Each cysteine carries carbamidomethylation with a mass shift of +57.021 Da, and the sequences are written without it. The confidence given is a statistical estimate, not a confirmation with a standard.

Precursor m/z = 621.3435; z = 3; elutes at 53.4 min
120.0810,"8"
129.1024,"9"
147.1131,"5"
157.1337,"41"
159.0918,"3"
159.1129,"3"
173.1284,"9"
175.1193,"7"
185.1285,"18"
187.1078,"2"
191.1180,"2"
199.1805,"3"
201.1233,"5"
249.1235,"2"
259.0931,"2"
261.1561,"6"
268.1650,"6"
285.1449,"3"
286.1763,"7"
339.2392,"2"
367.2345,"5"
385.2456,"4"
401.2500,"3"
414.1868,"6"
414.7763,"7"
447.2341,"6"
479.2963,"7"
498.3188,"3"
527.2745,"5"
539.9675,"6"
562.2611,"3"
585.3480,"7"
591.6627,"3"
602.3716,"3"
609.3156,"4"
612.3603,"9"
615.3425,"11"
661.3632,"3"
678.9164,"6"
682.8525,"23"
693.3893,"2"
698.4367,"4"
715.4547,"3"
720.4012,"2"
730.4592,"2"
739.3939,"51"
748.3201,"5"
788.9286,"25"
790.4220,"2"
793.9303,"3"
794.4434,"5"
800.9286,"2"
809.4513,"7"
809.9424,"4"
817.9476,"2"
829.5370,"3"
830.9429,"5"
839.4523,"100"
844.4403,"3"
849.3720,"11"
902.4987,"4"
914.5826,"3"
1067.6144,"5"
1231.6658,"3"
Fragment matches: imm F (120.0810); y1-H2O (129.1024); y1 (147.1131); a2 (157.1337); imm W (159.0918); TV-CO internal (173.1284); b2 (185.1285); TV internal (201.1233); y2 (261.1561); b3-H2O (268.1650); b3 (286.1763); b4-H2O (367.2345); b4 (385.2456); b7(2+) (401.2500); y3 (447.2341); y4 (562.2611); y10(2+) (609.3156); prec-H2O(3+) (615.3425); y11(2+) (682.8525); y12(2+) (739.3939); y6 (748.3201); y13(2+) (788.9286); y14-NH3(2+) (830.9429); y14(2+) (839.4523); y7 (849.3720); b8 (914.5826)
Top hit: AITVLFRIVTGEDWNK
Est. probability: 99%
Not ruled out: none found
Mods: none
Theoretical neutral mass: 1861.0098 Da
Error: -0.6 ppm
Matched intensity: 72%
Cleavages seen: 13 of 15
Observed mass: 1861.009 Da
Residues whose order the peaks leave open: A1-I2, G11-E12

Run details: The sample: run type: standard. Fragmented by HCD. Material: synthetic peptides.